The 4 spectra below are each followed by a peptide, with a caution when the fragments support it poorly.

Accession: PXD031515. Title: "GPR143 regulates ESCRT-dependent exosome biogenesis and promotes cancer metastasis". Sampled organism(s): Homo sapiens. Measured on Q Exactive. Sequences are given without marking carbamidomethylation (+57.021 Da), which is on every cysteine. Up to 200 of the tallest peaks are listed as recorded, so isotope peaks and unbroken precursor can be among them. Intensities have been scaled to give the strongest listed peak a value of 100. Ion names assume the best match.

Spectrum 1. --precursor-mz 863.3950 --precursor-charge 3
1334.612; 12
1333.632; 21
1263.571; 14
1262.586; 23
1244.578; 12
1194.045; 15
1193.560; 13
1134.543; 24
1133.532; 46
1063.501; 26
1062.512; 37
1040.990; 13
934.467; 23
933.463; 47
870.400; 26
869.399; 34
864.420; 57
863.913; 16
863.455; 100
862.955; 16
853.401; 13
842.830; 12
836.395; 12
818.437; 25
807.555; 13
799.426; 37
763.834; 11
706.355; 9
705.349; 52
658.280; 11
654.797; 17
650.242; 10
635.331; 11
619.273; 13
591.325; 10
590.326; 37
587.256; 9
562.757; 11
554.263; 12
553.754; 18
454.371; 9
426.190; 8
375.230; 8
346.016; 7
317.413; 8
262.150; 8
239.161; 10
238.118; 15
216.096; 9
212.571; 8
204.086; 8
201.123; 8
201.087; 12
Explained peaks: 262.150 y2; 375.230 y3; 590.326 y6; 705.349 y7; 818.437 y8; 933.463 y9; 1062.512 y10; 1133.532 y11; 1262.586 y12; 1333.632 y13; 635.331 b5; 869.399 b7; 562.757 b10²⁺; 763.834 b14²⁺; 1244.578 y12-H2O; 426.190 b7-H2O²⁺; 553.754 b10-H2O²⁺; 619.273 b11-H2O²⁺; 654.797 b12-H2O²⁺; 201.087 int AE; 201.123 int LS; 216.096 int QS; 587.256 int PGTMAE; 554.263 b10-H2O²⁺ isotope; 591.325 y6 isotope; 706.355 y7 isotope; 870.400 b7 isotope; 934.467 y9 isotope; 1063.501 y10 isotope; 1134.543 y11 isotope; 1263.571 y12 isotope
Proposed peptides:
1. LQQHQSM(+15.99)PGTMAEAEDLDGGTLSR	0.90
2. LQQHQSMPGTM(+15.99)AEAEDLDGGTLSR	0.10
The site of the modification is ambiguous.
Chemical formula: C104H170N32O41S2
Calculated monoisotopic mass: 2587.1643 Da
Stretches of unproven order: L1-Q5, S6-M7, P8-T10, G19-T21, S23-R24

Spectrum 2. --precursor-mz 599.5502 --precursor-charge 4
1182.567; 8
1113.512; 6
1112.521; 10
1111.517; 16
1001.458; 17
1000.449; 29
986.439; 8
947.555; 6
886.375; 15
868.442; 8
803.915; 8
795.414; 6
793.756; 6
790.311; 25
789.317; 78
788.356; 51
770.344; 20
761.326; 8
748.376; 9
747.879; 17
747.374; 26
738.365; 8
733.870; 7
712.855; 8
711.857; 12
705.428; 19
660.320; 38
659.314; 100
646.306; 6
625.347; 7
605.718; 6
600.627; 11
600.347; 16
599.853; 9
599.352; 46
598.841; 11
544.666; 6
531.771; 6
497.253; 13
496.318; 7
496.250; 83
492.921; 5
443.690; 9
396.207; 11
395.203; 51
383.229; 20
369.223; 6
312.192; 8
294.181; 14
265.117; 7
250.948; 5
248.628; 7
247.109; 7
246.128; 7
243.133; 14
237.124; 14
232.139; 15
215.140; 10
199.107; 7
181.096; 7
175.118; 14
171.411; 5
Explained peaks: 175.118 y1; 232.139 y2; 395.203 y3; 496.250 y4; 248.628 y4²⁺; 659.314 y5; 788.356 y6; 789.317 b6; 886.375 b7; 443.690 b7²⁺; 1111.517 b9; 711.857 b12²⁺; 747.374 b13²⁺; 803.915 b14²⁺; 868.442 b15²⁺; 770.344 y6-H2O; 646.306 b11-H2O²⁺; 738.365 b13-H2O²⁺; 246.128 a2; 761.326 a6; 181.096 int PT-H2O; 199.107 int PT; 215.140 int TL; 237.124 int YT-CO; 243.133 int LE; 247.109 int YT-H2O; 265.117 int YT; 294.181 int PTL-H2O; 312.192 int PTL; 383.229 int PTLA; 496.318 int PTLAL; 625.347 int PTLALE; 396.207 y3 isotope; 497.253 y4 isotope; 660.320 y5 isotope; 747.879 b13²⁺ isotope; 748.376 b13²⁺ 2nd isotope; 790.311 b6 isotope; 1112.521 b9 isotope; 1113.512 b9 2nd isotope
Proposed peptides:
1. CLDRDEPPKPTLALEYTYGR via the M+1 peak	0.99
Chemical formula: C105H164N28O34S
Calculated monoisotopic mass: 2393.1685 Da
Stretches of unproven order: C1-E6, P8-K9, P10-L12

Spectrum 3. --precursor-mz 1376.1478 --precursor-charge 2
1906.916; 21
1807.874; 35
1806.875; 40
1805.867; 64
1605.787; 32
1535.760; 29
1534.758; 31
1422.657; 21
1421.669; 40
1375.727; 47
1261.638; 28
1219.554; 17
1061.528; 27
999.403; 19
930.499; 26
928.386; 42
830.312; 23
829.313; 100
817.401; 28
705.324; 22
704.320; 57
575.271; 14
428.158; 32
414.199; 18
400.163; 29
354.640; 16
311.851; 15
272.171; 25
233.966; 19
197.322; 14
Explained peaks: none made
Proposed peptides: no reliable match

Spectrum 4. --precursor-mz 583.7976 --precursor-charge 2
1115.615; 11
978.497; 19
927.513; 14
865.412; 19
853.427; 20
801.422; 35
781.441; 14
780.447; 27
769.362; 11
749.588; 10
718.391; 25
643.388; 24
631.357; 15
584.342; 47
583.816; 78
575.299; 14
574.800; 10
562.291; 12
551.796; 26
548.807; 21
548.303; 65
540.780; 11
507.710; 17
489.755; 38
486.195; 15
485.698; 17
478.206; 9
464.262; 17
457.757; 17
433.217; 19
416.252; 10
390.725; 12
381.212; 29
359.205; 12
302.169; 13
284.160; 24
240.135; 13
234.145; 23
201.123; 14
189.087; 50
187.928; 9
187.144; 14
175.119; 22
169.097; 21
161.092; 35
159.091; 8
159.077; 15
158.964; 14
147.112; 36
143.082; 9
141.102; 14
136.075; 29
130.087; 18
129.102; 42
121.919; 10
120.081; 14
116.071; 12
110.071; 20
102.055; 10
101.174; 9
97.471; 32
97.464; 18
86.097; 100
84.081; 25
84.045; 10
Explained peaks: 147.112 y1; 234.145 y2; 381.212 y3; 631.357 y5; 718.391 y6; 865.412 y7; 433.217 y7²⁺; 978.497 y8; 489.755 y8²⁺; 189.087 b2; 302.169 b3; 129.102 y1-H2O; 130.087 y1-NH3; 801.422 y7-CH4SO; 457.757 y8-CH4SO²⁺; 284.160 b3-H2O; 161.092 a2; 551.796 p-CH4SO²⁺; 574.800 p-H2O²⁺; 84.081 imm K-NH3; 86.097 imm L/I; 110.071 imm H; 120.081 imm F; 575.299 p-H2O²⁺ isotope
Proposed peptides:
1. STIM(+15.99)SHLFSK	0.99
Chemical formula: C51H83N13O16S
Calculated monoisotopic mass: 1165.5801 Da
Stretches of unproven order: S1-T2, H6-L7